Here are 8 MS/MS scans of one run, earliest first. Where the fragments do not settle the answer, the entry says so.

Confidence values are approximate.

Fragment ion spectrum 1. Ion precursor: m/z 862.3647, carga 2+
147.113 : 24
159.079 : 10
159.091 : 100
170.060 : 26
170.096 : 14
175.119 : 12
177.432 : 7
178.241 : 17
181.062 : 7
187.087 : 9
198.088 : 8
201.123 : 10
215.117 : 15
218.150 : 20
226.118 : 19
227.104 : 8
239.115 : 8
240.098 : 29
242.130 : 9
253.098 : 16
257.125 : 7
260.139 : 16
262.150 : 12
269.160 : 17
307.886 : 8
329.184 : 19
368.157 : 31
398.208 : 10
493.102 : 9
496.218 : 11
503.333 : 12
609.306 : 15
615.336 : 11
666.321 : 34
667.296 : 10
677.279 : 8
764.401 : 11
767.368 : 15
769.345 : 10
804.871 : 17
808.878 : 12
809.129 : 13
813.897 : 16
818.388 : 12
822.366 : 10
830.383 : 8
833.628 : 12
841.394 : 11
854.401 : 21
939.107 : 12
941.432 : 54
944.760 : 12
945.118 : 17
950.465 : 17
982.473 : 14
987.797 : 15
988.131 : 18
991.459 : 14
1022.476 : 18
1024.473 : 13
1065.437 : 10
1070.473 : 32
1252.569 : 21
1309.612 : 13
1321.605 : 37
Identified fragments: {"175.12": "y1 +R", "262.15": "y2 +S", "609.31": "y5 +PSY", "666.32": "y6 +G", "767.37": "y7 +T", "854.40": "y8 +S", "941.43": "y9 +S", "1070.47": "y10 +E", "159.08": "b2 +AS"}
Interpretation: ASQSS[Phospho]LESSTGPSYSR (confidence 65%); or ASQS[Phospho]SLESSTGPSYSR (confidence 30%)
Localization is not certain.
Protein match: Regulating synaptic membrane exocytosis protein 2 (Rims2, Q9EQZ7)

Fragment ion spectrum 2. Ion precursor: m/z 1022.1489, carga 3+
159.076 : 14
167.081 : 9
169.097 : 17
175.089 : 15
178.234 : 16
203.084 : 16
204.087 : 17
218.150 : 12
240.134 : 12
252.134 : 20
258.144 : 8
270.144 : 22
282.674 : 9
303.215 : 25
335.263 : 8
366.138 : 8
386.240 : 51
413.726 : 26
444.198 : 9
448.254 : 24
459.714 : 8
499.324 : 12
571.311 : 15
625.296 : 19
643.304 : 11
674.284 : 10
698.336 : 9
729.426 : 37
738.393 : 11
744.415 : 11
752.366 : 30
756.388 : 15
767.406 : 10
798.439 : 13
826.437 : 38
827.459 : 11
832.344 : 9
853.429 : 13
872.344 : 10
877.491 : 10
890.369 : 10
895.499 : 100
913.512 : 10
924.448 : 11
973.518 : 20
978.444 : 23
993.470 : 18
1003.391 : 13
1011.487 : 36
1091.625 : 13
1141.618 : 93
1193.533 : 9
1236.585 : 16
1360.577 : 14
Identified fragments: {"218.15": "y2 +AK", "386.24": "y4 +PA", "499.32": "y5 +L", "744.42": "y8 +SSA", "973.52": "y10 +TQ", "1141.62": "y12 +PA", "571.31": "y12 2+", "159.08": "b2 +SA", "1011.49": "b11-H3PO4", "1360.58": "b14-H2O", "240.13": "int. PAA", "252.13": "int. PAT-H2O", "270.14": "int. PAT"}
Interpretation: SAT[Phospho]PATDGRATPATEESTVPATQSSALPAAK (confidence 45%); or SATPATDGRAT[Phospho]PATEESTVPATQSSALPAAK (confidence 25%); or SATPAT[Phospho]DGRATPATEESTVPATQSSALPAAK (confidence 10%); or S[Phospho]ATPATDGRATPATEESTVPATQSSALPAAK (confidence 5%); or other (confidence 15%)
Localization is not certain.
Protein match: CaM kinase-like vesicle-associated protein (Camkv, Q3UHL1)

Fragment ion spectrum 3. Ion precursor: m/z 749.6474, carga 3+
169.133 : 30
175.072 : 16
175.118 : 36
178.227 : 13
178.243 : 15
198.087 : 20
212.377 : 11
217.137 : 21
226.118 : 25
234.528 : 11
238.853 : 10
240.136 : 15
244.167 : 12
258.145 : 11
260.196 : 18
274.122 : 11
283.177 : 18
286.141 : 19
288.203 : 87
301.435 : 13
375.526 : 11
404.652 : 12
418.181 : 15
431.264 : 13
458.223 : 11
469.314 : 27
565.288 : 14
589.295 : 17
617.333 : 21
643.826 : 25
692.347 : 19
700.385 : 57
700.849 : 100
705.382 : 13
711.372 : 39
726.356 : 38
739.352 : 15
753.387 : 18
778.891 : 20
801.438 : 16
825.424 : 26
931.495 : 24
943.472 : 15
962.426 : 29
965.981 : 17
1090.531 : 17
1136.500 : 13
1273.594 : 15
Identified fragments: {"175.12": "y1 +R", "288.20": "y2 +L", "589.30": "y5 +EGD", "726.36": "y6 +H", "825.42": "y7 +V", "711.37": "y12 2+", "175.07": "b2 +SS", "286.14": "y5-H2O 2+"}
Interpretation: SSS[Phospho]DTST[Phospho]PEELKVHEGDLR (confidence 20%); or SSSDT[Phospho]ST[Phospho]PEELKVHEGDLR (confidence 15%); or SSSDTS[Phospho]T[Phospho]PEELKVHEGDLR (confidence 10%); or SSS[Phospho]DTS[Phospho]TPEELKVHEGDLR (confidence 10%); or other (confidence 45%)
Localization is not certain.

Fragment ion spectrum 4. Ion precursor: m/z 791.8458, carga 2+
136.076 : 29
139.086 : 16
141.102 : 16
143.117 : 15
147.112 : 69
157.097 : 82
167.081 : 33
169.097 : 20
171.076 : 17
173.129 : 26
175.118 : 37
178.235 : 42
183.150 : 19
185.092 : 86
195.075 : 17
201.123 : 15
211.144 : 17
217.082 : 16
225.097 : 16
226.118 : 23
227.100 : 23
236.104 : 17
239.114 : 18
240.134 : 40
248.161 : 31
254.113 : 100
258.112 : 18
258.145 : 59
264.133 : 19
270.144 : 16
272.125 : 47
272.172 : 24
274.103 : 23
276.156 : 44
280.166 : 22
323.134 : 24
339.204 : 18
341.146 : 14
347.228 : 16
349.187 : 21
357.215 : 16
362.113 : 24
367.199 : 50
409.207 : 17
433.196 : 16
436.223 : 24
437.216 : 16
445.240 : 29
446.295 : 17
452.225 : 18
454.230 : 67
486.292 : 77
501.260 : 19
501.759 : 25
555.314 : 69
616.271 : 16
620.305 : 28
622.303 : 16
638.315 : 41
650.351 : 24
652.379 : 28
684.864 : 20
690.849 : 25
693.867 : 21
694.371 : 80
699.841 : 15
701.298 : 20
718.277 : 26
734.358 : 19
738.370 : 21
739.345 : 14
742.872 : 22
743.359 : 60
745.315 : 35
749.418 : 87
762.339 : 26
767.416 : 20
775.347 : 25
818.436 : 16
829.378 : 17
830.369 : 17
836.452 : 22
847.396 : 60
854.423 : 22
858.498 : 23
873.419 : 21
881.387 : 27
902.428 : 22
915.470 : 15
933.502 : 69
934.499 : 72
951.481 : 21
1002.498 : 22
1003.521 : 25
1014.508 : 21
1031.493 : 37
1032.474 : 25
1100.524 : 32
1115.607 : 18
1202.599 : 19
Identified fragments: {"147.11": "y1 +K", "276.16": "y2 +E", "486.29": "y4 +PI", "847.40": "y7 +PPS[Phospho]", "1031.49": "y9 +PS", "185.09": "b2 +SP", "272.13": "b3 +S", "258.15": "y2-H2O", "555.31": "y5-H3PO4", "749.42": "y7-H3PO4", "829.38": "y7-H2O", "830.37": "y7-NH3", "836.45": "y8-H3PO4", "933.50": "y9-H3PO4", "167.08": "b2-H2O", "254.11": "b3-H2O", "367.20": "b4-H2O", "454.23": "b5-H3PO4", "638.32": "b7-H3PO4", "718.28": "b7-H2O", "157.10": "a2", "173.13": "int. SL-CO", "183.15": "int. PI-CO", "201.12": "int. SL", "211.14": "int. PI", "362.11": "int. PPS[Phospho]", "934.50": "y9-H3PO4 M+1"}
Interpretation: SPSLS[Phospho]PSPPS[Phospho]PIEK (confidence 95%)
PTMs: phosphorylation on S5 and phosphorylation on S10
Calculated monoisotopic mass: 1581.6729 Da
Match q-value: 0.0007
Protein match: Microtubule-associated protein 1B (Map1b, P14873)

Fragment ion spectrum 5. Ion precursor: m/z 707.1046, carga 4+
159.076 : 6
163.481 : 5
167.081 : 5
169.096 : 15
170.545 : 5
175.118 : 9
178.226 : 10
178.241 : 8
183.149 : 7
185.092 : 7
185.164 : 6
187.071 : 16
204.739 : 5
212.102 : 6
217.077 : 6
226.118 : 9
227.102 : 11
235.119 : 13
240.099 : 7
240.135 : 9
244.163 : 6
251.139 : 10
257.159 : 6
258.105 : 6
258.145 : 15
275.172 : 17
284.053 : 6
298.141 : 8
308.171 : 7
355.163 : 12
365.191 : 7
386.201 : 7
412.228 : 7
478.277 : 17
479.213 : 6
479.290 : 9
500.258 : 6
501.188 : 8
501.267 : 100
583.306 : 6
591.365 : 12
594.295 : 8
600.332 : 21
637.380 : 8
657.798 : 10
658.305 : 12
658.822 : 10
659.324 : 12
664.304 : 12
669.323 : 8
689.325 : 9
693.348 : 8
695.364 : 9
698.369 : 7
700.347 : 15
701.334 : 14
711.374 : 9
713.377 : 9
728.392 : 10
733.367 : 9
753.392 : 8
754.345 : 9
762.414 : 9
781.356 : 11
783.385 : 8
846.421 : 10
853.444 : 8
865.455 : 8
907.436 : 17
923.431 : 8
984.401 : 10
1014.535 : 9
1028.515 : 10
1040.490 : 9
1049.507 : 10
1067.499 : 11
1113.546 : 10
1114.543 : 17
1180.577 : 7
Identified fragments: {"275.17": "y2 +QK", "501.27": "y4 +PE", "251.14": "y4 2+", "600.33": "y5 +V", "728.39": "y6 +Q", "783.39": "y22 3+", "308.17": "b3 +LGH", "365.19": "b4 +G", "478.28": "b5 +L", "591.37": "b6 +L", "1114.54": "b11", "762.41": "b15 2+", "1049.51": "b21 2+", "1113.55": "b22 2+ +Q", "257.16": "y2-H2O", "258.15": "y2-NH3", "386.20": "y3-H2O", "583.31": "y5-NH3", "711.37": "y6-NH3", "1040.49": "b21-H2O 2+", "355.16": "int. PEQ"}
Interpretation: LGHGLLSGEYSKPALESGDGEQVPEQK (confidence 90%)
PTMs: none
Calculated monoisotopic mass: 2824.3879 Da
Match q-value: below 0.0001
Protein match: Ubiquitin carboxyl-terminal hydrolase 5 (Usp5, P56399)

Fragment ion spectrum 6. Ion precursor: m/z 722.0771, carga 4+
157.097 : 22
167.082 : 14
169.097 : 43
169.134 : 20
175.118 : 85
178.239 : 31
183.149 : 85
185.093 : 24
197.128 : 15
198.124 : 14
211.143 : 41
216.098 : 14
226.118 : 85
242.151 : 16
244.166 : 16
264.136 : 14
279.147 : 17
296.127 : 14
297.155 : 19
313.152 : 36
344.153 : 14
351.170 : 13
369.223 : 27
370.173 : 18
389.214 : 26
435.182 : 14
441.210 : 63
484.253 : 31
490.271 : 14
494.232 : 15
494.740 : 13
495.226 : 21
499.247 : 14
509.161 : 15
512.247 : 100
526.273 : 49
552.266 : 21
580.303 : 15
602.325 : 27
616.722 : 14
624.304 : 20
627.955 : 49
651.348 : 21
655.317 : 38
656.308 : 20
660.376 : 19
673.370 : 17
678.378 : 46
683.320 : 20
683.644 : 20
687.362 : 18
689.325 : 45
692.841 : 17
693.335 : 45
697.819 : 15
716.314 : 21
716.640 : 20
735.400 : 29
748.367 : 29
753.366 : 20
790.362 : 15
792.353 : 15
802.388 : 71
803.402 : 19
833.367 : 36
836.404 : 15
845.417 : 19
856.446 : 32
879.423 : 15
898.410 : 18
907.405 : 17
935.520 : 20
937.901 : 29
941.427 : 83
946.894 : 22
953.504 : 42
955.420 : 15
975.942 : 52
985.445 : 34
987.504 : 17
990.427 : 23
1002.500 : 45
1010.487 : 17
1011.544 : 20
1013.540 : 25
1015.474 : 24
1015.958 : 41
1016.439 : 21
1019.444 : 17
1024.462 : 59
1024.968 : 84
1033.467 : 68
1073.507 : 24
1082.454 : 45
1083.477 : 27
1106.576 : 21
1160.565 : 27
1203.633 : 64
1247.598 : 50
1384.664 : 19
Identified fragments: {"175.12": "y1 +R", "389.21": "y3 +VD", "526.27": "y4 +H", "655.32": "y5 +E", "802.39": "y6 +F", "1002.50": "y8 +SI", "1160.57": "y10 +SA", "1247.60": "y11 +S", "624.30": "y11 2+", "1384.66": "y12 +H", "692.84": "y12 2+", "990.43": "y17 2+", "1082.45": "y19 2+ +PS", "169.10": "b2 +AP", "297.16": "b3 +Q", "441.21": "b5 +SG", "512.25": "b6 +A", "898.41": "y16-NH3 2+", "941.43": "y17-H3PO4 2+", "279.15": "b3-H2O", "494.23": "b6-H2O", "495.23": "b6-NH3", "1033.47": "b21-H2O 2+", "484.25": "a6", "216.10": "int. SGA", "226.12": "int. GAP", "313.15": "int. PQS", "370.17": "int. PQSG"}
Interpretation: APQSGAPLPSS[Phospho]GNEQHSSASIFEHVDR (confidence 95%)
PTMs: phosphorylation on S11
Calculated monoisotopic mass: 2884.2777 Da
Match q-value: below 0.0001

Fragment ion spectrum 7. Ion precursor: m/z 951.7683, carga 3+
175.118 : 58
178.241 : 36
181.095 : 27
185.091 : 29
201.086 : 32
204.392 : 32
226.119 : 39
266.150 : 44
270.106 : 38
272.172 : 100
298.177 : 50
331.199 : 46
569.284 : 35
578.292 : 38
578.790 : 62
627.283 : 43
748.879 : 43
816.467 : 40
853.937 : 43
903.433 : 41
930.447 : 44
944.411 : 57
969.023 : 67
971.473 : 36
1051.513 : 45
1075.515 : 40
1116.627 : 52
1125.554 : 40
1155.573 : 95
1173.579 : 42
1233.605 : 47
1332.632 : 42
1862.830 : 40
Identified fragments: {"175.12": "y1 +R", "272.17": "y2 +P", "627.28": "y10 2+", "185.09": "b2 +SP", "298.18": "b3 +L", "1051.51": "b11", "1155.57": "y10-H3PO4", "578.29": "y10-H3PO4 2+", "1233.61": "b13-H3PO4", "266.15": "int. APP"}
Interpretation: SPLLSASHSGNVT[Phospho]PTAPPYLQESS[Phospho]PR (confidence 60%); or SPLLSASHSGNVT[Phospho]PTAPPYLQES[Phospho]SPR (confidence 20%); or other (confidence 20%)
Localization is not certain.

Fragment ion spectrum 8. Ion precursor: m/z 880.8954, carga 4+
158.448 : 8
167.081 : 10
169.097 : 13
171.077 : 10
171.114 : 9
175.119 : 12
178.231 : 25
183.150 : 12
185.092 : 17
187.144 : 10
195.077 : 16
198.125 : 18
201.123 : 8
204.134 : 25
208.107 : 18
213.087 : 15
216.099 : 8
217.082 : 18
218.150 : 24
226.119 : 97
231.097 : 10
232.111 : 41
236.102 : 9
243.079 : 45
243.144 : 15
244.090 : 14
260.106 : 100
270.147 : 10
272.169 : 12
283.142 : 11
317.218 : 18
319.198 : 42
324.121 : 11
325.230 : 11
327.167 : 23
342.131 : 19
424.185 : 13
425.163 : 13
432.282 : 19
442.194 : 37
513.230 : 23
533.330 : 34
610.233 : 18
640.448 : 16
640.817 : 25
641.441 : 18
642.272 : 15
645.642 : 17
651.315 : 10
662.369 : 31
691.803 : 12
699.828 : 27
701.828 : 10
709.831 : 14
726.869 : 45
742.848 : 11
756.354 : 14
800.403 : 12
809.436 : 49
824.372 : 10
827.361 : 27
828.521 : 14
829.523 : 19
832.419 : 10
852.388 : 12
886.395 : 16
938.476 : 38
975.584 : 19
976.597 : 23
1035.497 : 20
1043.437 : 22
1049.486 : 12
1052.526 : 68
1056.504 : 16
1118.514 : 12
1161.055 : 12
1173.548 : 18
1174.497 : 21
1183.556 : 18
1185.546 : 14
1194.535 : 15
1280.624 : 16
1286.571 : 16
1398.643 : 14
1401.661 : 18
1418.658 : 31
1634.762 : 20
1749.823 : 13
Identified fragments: {"218.15": "y2 +AK", "319.20": "y3 +T", "432.28": "y4 +L", "533.33": "y5 +T", "662.37": "y6 +E", "809.44": "y7 +F", "938.48": "y8 +E", "1052.53": "y9 +N", "1183.56": "y10 +M", "1280.62": "y11 +P", "640.82": "y11 2+", "260.11": "b2 +VC[Carbamidomethyl]", "201.12": "y2-NH3", "1035.50": "y9-NH3", "232.11": "a2", "327.17": "int. PQT", "442.19": "int. PQTD", "513.23": "int. PQTDA", "642.27": "int. PQTDAE"}
Interpretation: VC[Carbamidomethyl]PQTDAENATDNKLISESS[Phospho]PMNEFETLTAK (confidence 30%); or VC[Carbamidomethyl]PQT[Phospho]DAENATDNKLISESSPMNEFETLTAK (confidence 20%); or VC[Carbamidomethyl]PQTDAENATDNKLIS[Phospho]ESSPMNEFETLTAK (confidence 15%); or VC[Carbamidomethyl]PQTDAENAT[Phospho]DNKLISESSPMNEFETLTAK (confidence 15%); or other (confidence 20%)
Localization is not certain.

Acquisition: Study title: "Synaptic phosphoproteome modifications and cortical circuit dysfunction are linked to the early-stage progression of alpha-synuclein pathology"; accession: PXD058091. The sample comes from Mus musculus. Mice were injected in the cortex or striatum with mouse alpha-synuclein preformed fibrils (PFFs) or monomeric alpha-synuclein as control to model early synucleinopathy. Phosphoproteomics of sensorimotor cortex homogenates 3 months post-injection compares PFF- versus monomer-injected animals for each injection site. Sample conditions: strain: C57; material: sensorimotor cortex homogenate; treatment: alpha-synuclein preformed fibrils; time: 3 months post-injection; extract: phosphopeptide enrichment (PolyMAC). enzyme=trypsin. The measurements used Orbitrap Fusion Lumos as the mass spectrometer and HCD for fragmentation.